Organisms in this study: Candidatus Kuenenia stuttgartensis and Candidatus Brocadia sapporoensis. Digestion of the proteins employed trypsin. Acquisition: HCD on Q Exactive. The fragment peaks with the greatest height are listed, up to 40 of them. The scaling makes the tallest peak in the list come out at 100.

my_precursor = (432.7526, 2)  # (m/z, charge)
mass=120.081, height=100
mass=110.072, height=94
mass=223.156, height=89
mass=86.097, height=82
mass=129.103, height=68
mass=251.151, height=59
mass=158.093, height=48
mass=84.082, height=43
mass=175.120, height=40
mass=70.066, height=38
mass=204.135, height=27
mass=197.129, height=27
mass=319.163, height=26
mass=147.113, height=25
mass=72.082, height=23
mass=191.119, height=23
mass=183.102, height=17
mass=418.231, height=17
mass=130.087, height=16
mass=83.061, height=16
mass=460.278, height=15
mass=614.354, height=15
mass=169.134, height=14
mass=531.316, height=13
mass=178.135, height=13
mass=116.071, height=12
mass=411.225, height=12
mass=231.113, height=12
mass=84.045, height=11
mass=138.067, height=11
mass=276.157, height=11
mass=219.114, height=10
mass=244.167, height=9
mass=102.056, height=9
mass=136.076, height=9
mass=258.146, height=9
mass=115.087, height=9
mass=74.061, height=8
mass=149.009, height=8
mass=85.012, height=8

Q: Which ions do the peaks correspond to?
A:
* 147.11 = y1 +K
* 204.14 = y2 +G
* 319.16 = y3 +N(+0.98)
* 418.23 = y4 +V
* 614.35 = y6 +PV
* 251.15 = b2 +HL
* 129.10 = y1-H2O
* 130.09 = y1-NH3
* 223.16 = a2
* 169.13 = int(PV-CO)
* 197.13 = int(PV)
* 411.23 = int(PVVN(+0.98))
* 70.07 = imm(P)
* 72.08 = imm(V)
* 84.08 = imm(K-NH3)
* 86.10 = imm(L/I)
* 110.07 = imm(H)

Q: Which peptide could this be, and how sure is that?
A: HLPVVN(+0.98)GK, 98%

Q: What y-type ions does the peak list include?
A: y1, y2, y3, y4 and y6.

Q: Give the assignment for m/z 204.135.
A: That peak, m/z 204.135, is y2: the last 2 residues (GK), charge 1+.